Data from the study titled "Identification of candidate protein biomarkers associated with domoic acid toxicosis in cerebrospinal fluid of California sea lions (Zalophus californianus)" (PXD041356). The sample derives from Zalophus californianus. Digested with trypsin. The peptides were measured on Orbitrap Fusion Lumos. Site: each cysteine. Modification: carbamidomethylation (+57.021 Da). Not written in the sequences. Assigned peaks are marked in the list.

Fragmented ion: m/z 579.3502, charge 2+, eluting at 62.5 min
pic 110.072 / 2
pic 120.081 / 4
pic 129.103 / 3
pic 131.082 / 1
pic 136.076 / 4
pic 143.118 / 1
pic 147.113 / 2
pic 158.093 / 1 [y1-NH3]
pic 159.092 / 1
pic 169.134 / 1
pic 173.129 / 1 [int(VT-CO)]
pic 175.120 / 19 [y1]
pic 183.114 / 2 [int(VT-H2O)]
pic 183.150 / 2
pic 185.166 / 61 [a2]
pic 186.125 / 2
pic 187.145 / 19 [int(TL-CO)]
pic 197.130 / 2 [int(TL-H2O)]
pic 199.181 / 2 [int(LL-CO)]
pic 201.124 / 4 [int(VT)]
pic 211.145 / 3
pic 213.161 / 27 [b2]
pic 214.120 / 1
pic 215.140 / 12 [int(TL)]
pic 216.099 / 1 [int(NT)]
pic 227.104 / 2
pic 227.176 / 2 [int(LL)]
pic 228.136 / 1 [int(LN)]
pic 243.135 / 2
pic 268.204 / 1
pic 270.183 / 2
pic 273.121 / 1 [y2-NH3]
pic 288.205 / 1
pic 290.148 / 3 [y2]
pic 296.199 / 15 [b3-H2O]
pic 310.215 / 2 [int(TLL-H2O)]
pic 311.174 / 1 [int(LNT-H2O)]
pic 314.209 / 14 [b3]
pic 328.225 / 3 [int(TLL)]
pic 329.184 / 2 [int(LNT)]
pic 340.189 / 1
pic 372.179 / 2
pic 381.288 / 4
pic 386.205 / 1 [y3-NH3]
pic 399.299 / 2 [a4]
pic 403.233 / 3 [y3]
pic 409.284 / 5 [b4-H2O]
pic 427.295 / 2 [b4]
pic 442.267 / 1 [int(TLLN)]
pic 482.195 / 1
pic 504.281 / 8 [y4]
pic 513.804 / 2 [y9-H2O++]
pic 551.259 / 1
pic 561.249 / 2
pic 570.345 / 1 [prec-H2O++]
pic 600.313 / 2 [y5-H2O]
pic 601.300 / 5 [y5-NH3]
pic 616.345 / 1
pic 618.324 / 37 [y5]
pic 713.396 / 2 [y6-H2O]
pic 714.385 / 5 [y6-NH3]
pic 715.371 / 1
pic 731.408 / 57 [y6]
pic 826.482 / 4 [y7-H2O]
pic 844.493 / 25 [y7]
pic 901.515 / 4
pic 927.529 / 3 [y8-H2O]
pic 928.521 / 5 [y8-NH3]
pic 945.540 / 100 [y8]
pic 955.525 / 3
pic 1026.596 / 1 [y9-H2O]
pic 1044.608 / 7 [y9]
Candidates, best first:
- LVTLLNTLDR 99%
Mods: none
Formula: C51H92N14O16
Precursor error: +3.7 ppm
Matched intensity: 89%
Bonds covered: 9 of 9
Source protein: Serine/threonine-protein phosphatase 2A activator (PTPA, A0A6J2EMV0)
Residues: 85-94
Species: Zalophus californianus
Observed mass: 1156.686 Da
Residues whose order the peaks leave open: none